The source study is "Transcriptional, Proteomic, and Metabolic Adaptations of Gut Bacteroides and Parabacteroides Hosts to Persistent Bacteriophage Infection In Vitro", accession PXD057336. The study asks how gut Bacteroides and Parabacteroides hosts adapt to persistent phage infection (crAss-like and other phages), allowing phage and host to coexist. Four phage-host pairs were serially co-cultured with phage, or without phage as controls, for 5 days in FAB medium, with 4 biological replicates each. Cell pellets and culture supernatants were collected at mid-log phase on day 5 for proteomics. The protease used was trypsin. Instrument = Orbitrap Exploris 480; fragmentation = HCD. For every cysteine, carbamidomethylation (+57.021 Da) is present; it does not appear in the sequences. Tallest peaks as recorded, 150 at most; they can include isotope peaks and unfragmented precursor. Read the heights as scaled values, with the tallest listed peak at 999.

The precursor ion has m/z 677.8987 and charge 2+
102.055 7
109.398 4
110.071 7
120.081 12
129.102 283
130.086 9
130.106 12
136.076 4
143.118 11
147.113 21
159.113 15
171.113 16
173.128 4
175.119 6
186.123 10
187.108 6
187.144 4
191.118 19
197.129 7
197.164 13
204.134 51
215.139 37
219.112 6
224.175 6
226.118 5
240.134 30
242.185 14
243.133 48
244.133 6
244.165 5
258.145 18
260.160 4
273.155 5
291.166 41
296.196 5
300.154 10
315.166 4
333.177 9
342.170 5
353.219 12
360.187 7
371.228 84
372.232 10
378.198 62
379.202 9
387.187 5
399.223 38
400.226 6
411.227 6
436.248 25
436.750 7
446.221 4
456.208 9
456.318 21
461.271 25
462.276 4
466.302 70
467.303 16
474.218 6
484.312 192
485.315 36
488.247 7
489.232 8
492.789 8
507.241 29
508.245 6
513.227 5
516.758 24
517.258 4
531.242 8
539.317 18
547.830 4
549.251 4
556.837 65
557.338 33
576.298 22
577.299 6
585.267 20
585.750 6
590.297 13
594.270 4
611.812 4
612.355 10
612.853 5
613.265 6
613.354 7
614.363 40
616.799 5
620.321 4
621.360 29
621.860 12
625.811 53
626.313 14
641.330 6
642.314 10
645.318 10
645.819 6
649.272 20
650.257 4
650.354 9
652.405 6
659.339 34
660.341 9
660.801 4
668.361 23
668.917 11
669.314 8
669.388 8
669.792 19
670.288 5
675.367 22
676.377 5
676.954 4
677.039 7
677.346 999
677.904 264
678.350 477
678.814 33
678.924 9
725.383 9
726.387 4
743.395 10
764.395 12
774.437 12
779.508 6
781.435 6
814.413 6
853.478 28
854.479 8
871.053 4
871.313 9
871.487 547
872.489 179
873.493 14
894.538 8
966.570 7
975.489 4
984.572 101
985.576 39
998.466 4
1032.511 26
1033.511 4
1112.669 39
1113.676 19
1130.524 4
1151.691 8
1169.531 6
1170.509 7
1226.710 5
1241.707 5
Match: IEKLPVVDKEGK
Conf.: 99%
Modifications: none; Molecular formula: C61H107N15O19; Precursor error: -2.9 ppm; Source protein: Inosine-5'-monophosphate dehydrogenase (guaB, A0A139LT80); Species: Bacteroides intestinalis; Order not fixed by the main ion series: none
Matched peaks:
147.113 y1 +K
204.134 y2 +G
333.177 y3 +E
461.271 y4 +K
576.298 y5 +D
675.367 y6 +V
774.437 y7 +V
871.487 y8 +P
436.248 y8^2
984.572 y9 +L
492.789 y9^2
1112.669 y10 +K
556.837 y10^2
1241.707 y11 +E
621.360 y11^2
243.133 b2 +IE
371.228 b3 +K
484.312 b4 +L
779.508 b7 +PVV
129.102 y1-H2O
130.086 y1-NH3
186.123 y2-H2O
187.108 y2-NH3
315.166 y3-H2O
853.478 y8-H2O
966.570 y9-H2O
547.830 y10-H2O^2
612.355 y11-H2O^2
353.219 b3-H2O
466.302 b4-H2O
215.139 a2
456.318 a4
669.388 precursor-NH3^2
677.904 precursor^2
197.129 PV internal
240.134 EK-H2O internal
242.185 KL internal
258.145 EK internal
296.196 PVV internal
539.317 PVVDK internal
668.361 PVVDKE internal
102.055 immonium E
130.106 y1-H2O iso1
372.232 b3 iso1
436.750 y8^2 iso1
462.276 y4 iso1
467.303 b4-H2O iso1
485.315 b4 iso1
557.338 y10^2 iso1
577.299 y5 iso1
612.853 y11-H2O^2 iso1
613.354 y11-H2O^2 iso2
621.860 y11^2 iso1
854.479 y8-H2O iso1
872.489 y8 iso1
873.493 y8 iso2
985.576 y9 iso1
1113.676 y10 iso1